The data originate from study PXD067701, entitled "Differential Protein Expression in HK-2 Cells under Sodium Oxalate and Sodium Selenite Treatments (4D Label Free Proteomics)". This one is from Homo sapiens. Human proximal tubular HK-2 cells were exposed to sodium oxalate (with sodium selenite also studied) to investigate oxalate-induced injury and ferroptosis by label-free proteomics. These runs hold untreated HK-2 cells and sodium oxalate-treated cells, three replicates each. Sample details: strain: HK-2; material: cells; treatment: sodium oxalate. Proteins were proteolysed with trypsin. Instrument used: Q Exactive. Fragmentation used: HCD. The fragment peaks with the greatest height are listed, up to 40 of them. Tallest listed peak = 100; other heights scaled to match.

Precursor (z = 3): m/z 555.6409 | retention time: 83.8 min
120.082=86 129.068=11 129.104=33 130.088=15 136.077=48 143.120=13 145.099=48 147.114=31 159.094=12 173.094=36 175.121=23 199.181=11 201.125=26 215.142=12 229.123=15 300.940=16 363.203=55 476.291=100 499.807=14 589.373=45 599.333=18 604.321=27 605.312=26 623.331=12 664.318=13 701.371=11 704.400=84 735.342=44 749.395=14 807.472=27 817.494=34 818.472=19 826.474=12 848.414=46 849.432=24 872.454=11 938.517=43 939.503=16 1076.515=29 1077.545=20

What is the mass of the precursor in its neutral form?
It is 1663.901 Da, since (m/z − 1.00728) × 3 gives that value.

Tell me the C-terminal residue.
Arginine (R)

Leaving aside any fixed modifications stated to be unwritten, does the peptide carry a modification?
No, there is none to report.

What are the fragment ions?
175.121 = y1 +R; 363.203 = y3 +TS; 476.291 = y4 +I; 589.373 = y5 +I; 704.400 = y6 +D; 817.494 = y7 +L; 735.342 = b7; 848.414 = b8 +I; 1076.515 = b10 +LD; 201.125 = internal LD-CO; 215.142 = internal IT; 229.123 = internal LD; 120.082 = imm(F)

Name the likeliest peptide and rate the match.
FGSDKEAILDIITSR 99%

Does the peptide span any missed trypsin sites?
1 left uncut: after K5.

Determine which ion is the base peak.
Peak at m/z 476.291, assigned y4: the last 4 residues (ITSR), charge 1+.